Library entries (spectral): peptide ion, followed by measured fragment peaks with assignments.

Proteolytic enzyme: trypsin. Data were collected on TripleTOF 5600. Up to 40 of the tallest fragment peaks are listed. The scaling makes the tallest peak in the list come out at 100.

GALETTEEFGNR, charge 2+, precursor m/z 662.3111
[215.140,5] internal LE-28
[242.151,13] b3
[243.136,14] internal LE
[289.162,4] y2
[343.199,5] a4
[346.181,12] y3
[371.192,11] b4
[472.236,6] b5
[493.247,24] y4
[555.279,5] b6-18
[573.294,6] b6
[622.293,24] y5
[644.301,7]
[735.400,8]
[751.306,5]
[751.333,16] y6
[751.357,12]
[806.441,5]
[831.380,4] b8
[841.488,7]
[852.380,29] y7
[852.410,13]
[907.478,7]
[909.405,5]
[936.437,5]
[953.402,20]
[953.436,47] y8
[954.459,8]
[969.535,5]
[1035.550,6]
[1064.450,10] y9-18
[1082.445,7]
[1082.475,17] y9
[1082.503,12]
[1082.522,5]
[1100.610,4]
[1177.536,6] y10-18
[1195.554,6] y10
[1305.603,20]
[1323.614,100] precursor
Posterior probability: 0.99

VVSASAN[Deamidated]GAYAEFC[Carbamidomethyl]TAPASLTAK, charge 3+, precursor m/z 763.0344
[120.080,11] imm(F)
[171.150,6] a2
[199.145,6] b2
[319.196,7] y3
[339.204,5] b4-18
[432.282,4] y4
[470.257,3] internal PASLT
[515.277,4] b6
[519.310,6] y5
[523.290,4]
[590.343,4] y6
[687.400,100]
[687.402,9] y7
[710.828,3]
[757.024,5] precursor-18^3+
[757.377,5] precursor-17^3+
[758.366,7] b9
[758.403,6]
[758.437,27] y8
[791.844,15]
[859.470,28]
[859.500,21] y9
[903.439,3] b10-18
[921.431,7] b10
[992.452,5] y20-18^2+
[992.479,4] b11
[1019.494,19]
[1019.518,6] y10
[1019.527,16]
[1121.493,25]
[1121.518,11] b12
[1121.542,9]
[1166.588,9] y11
[1166.600,10]
[1268.584,17] b13
[1438.639,9]
[1529.630,6] b15
[1529.739,4] y14
[1600.688,7] b16
[1979.928,4]
Posterior probability: 0.95

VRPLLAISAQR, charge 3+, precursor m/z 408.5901
[112.087,5] imm(R-17)
[116.071,6]
[131.081,7]
[157.132,6]
[175.117,11] y1
[183.150,5] internal PL-28
[185.102,6]
[211.143,6] internal PL
[227.102,5]
[239.150,53] b2-17
[256.178,14] b2
[268.142,6]
[269.122,7] internal SAQ-18
[282.155,5]
[286.151,9] y2-17
[287.132,5] internal SAQ
[303.179,12] y2
[319.171,5]
[339.179,5]
[374.213,18] y3
[438.318,37] a4
[438.321,6]
[449.289,5] b4-17
[461.243,100] y4
[461.290,4] b9^2+
[466.314,32] b4
[551.396,25] a5
[551.414,11]
[560.359,5]
[574.330,22] y5
[579.380,10]
[579.399,28] b5
[622.434,37] a6
[631.406,8]
[645.340,8]
[645.370,12] y6
[650.435,74] b6
[735.517,5] a7
[763.519,5] b7
[775.409,7]
Posterior probability: 0.99